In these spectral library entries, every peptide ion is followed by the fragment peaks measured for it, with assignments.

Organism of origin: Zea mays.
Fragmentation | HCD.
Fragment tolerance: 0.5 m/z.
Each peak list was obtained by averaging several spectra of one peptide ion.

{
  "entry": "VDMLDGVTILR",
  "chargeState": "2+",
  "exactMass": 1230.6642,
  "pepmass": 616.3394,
  "msms": [[143.1, 3], [215.1, 28, "b2+"], [217.2, 15], [247.1, 6], [272.2, 3], [284.2, 1], [288.2, 6, "y2+"], [328.2, 6, "b3-H2O+"], [346.2, 17, "b3+"], [360.2, 7], [373.3, 2], [458.3, 2], [599.4, 2], [601.5, 7, "y5+"], [631.4, 1, "b6+"], [658.5, 67, "y6+"], [659.5, 15, "y6+ M+1"], [755.6, 4, "y7-H2O+"], [756.5, 3], [773.6, 100, "y7+"], [774.6, 25, "y7+ M+1"], [851.6, 2], [886.6, 47, "y8+"], [887.6, 14, "y8+ M+1"], [1017.7, 25, "y9+"], [1018.6, 8, "y9+ M+1"], [1132.7, 16, "y10+"], [1133.7, 6, "y10+ M+1"]]
}
Est. probability: 0.99